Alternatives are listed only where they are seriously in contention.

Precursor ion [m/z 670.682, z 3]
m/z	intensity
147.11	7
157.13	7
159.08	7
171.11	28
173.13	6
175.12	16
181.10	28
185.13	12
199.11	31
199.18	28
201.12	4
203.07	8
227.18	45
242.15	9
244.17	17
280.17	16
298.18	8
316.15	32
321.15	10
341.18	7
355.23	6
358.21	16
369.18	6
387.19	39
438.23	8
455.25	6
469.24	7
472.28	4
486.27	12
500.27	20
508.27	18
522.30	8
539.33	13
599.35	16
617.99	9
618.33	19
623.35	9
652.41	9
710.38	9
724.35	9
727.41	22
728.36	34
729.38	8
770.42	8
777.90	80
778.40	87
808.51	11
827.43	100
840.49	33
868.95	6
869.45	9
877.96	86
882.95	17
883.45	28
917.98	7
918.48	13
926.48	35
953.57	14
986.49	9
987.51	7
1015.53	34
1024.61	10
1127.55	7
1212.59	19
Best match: GTPTVVSRPESEFTAIYR - 70% / GTPTVVSRPESEFTALYR - 30%
I/L variants: identical fragment masses.
Assigned peaks (first sequence): 159.08 -> b2, 175.12 -> y1, 280.17 -> int PTV-H2O, 298.18 -> int PTV, 321.15 -> y2-NH3, 438.23 -> b5-H2O, 522.30 -> y4, 617.99 -> y16³⁺, 618.33 -> y16³⁺ isotope, 623.35 -> y5, 728.36 -> y12²⁺, 770.42 -> y6, 777.90 -> y13²⁺, 778.40 -> y13²⁺ isotope, 827.43 -> y14²⁺, 868.95 -> y15-H2O²⁺, 869.45 -> y15-NH3²⁺, 877.96 -> y15²⁺, 926.48 -> y16²⁺, 986.49 -> y8, 1212.59 -> y10

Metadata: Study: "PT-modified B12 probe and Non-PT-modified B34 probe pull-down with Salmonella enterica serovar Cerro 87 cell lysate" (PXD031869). The sample analysed here came from Salmonella enterica subsp. enterica serovar Cerro. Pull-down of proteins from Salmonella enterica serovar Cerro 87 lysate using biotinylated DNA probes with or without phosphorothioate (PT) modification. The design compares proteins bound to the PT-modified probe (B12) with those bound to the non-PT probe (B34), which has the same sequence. Sample details: strain: Cerro 87; material: cell lysate pull-down; medium: LB; treatment: PT-modified DNA probe B12 pull-down. The protease used was trypsin. Data were collected on Q Exactive.